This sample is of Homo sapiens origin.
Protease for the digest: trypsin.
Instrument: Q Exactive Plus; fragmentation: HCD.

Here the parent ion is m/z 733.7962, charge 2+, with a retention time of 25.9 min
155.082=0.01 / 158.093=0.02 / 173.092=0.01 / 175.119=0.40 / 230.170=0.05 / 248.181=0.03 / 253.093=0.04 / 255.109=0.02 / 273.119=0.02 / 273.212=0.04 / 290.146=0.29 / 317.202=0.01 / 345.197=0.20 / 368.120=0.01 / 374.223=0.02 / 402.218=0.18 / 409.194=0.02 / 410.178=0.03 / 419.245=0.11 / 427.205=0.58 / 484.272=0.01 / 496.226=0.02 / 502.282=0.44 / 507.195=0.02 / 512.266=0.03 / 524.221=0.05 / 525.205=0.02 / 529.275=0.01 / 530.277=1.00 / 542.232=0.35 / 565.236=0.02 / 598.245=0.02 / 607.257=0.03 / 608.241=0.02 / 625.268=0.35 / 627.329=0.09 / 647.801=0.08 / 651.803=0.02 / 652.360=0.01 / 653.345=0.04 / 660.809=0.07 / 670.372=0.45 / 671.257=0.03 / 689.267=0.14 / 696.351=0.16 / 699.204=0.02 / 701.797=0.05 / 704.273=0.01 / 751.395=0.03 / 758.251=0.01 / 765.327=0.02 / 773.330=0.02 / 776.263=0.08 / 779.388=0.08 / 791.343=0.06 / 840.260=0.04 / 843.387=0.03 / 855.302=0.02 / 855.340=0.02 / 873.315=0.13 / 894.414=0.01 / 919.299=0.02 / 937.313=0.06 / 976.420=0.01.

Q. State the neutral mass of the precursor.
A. 1465.578 Da; that is (m/z − 1.00728) times 2.

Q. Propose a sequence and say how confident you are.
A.
1. [+229.1629]-DGQPC[+47.9847]M[+15.9949]DHDR (90%)

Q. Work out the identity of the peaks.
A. 530.28 is b3, 427.21 is y3, 502.28 is a3, 175.12 is y1, 542.23 is y4, 625.27 is y5-CH4SO, 290.15 is y2, 345.20 is b1, 402.22 is b2, 689.27 is y5, 873.32 is y7-CH4SO, 627.33 is b4, 776.26 is y6-CH4SO, 937.31 is y7, 230.17 is whole tag, 524.22 is y4-H2O, 701.80 is parent-CH4SO^2, 253.09 is internal DH, 840.26 is y6, 512.27 is b3-H2O, 410.18 is y3-NH3, 671.26 is y5-H2O, 273.12 is y2-NH3, 525.21 is y4-NH3, 409.19 is y3-H2O, 374.22 is a2, 158.09 is y1-NH3, 919.30 is y7-H2O, 317.20 is a1, 368.12 is internal DHD

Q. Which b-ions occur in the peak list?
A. b1, b2, b3 and b4.